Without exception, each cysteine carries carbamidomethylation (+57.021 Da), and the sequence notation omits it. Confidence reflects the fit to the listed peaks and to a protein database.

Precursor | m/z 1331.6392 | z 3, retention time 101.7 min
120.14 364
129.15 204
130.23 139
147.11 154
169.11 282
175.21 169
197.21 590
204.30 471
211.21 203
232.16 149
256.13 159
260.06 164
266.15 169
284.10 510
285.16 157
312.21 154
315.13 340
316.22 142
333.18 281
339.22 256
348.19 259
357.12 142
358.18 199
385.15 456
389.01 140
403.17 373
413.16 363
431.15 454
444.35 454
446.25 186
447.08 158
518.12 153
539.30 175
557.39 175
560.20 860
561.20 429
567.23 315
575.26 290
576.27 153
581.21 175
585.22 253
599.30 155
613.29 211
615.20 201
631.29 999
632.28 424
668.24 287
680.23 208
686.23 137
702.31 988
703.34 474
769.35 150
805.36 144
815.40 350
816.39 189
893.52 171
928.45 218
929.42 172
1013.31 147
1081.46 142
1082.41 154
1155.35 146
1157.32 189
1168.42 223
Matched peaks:
mz,ion
120.14,imm F
129.15,y(1)-H2O
147.11,y(1)
169.11,a(2)
197.21,b(2)
204.30,y(2)
256.13,a(3)
266.15,b(3)-H2O
284.10,b(3)
315.13,y(3)-H2O
333.18,y(3)
403.17,a(4) or y(7)++
413.16,b(4)-H2O
431.15,b(4)
446.25,y(4)
560.20,b(5)
561.20,b(5) isotope
575.26,y(5)
613.29,b(6)-H2O
631.29,b(6)
632.28,b(6) isotope
702.31,b(7)
703.34,b(7) isotope
815.40,b(8)
816.39,b(8) isotope
928.45,b(9)
1081.46,y(10)
1168.42,y(11)
Candidate: (+26.02)-IGSFEAALLAYVDRDHAPLM(+15.99)QEINQSGGYNDEIEGK (toss-up)

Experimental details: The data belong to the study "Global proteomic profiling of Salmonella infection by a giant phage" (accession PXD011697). Source species: Salmonella phage SPN3US. Digestion of the proteins employed trypsin. Instrument | Orbitrap Fusion Lumos. Expect fragment mass errors of up to 0.5 m/z.